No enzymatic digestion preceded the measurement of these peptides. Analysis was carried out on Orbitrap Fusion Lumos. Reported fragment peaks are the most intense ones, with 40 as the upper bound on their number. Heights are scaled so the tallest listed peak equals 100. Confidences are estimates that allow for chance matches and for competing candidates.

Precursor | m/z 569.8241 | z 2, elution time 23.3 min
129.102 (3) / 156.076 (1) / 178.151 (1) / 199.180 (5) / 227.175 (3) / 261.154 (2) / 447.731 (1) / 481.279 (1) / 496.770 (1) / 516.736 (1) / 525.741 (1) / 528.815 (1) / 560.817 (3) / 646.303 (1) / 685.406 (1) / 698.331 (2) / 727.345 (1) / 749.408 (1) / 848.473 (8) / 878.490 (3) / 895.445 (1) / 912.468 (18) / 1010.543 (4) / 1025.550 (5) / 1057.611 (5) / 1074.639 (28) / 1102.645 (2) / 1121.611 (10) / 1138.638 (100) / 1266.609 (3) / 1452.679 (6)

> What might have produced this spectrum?
1. ILYGRM[Oxidation]KNK 99%

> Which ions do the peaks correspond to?
y1-H2O = 129.102, a2 = 199.180, b2 = 227.175, y2 = 261.154, b8++ = 496.770, precursor-H2O++ = 560.817, y6-CH4SO = 685.406, y6 = 749.408, y7-CH4SO = 848.473, b7 = 878.490, y7-NH3 = 895.445, y7 = 912.468, y8 = 1025.550, precursor = 1138.638

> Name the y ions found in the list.
y2, y6, y7 and y8.

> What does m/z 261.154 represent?
For m/z 261.154, the assignment is y2: the last 2 residues (NK), charge 1+.

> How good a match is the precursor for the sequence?
Error in ppm: +0.7 (calculated m/z 569.8237).

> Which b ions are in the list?
b2, b7 and b8.